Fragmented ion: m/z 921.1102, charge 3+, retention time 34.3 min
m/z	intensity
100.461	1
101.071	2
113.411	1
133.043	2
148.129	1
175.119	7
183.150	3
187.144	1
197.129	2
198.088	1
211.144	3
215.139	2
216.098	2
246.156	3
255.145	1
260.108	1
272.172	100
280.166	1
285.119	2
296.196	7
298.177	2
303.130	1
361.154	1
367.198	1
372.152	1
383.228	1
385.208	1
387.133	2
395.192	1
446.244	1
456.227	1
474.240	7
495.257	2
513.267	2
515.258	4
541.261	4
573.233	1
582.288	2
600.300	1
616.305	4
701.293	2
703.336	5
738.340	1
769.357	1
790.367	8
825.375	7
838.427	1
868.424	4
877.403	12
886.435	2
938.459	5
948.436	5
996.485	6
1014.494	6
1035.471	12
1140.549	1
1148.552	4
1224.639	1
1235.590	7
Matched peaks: 175.119 is y1 +R | 272.172 is y2 +P | 515.258 is y5 +GAD | 616.305 is y6 +T | 703.336 is y7 +S | 790.367 is y8 +S | 877.403 is y9 +S | 948.436 is y10 +A | 1035.471 is y11 +S | 1148.552 is y12 +L | 1235.590 is y13 +S | 769.357 is y16^2+ +SSQ | 938.459 is y19^2+ +QPL | 215.139 is b2 +LT | 474.240 is b4 +VC[+57.0215] | 886.435 is b8 | 1014.494 is b9 +Q | 1224.639 is b11 +PL | 255.145 is y2-17 | 197.129 is b2-18 | 296.196 is b3-18 | 456.227 is b4-18 | 868.424 is b8-18 | 996.485 is b9-18 | 187.144 is a2 | 446.244 is a4 | 183.150 is int(PL-28) | 198.088 is int(SQ-18) | 211.144 is int(PL) | 216.098 is int(SQ) | 260.108 is int(VC[+57.0215]) | 280.166 is int(PLS-18) | 285.119 is int(SSQ-18) | 298.177 is int(PLS) | 303.130 is int(SSQ) | 361.154 is int(TVC[+57.0215]) | 385.208 is int(PLSS) | 387.133 is int(C[+57.0215]PE) | 513.267 is int(PLSSQ) | 541.261 is int(PESVQ) | 600.300 is int(PLSSQS) | 101.071 is Q immonium | 133.043 is C(cam) immonium
Possible peptides: {"LTVC[+57.0215]PESVQPLSSQSLSASSSTGADPR": 0.90}
Calculated monoisotopic mass: 2760.3236 Da
Share of listed intensity explained: 90%
Bonds covered: 16 of 26
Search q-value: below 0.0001
Protein match: Chondroitin sulfate proteoglycan 4 (Cspg4, Q8VHY0)

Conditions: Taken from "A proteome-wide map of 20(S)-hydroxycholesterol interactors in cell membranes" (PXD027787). Sample source (organism): Mus musculus. The sample: strain: NIH3T3; material: cell lysate; extract: biotinylated 20(S)-hydroxycholesterol probe pulldown. The protease here was trypsin. Which fragmentation method? HCD.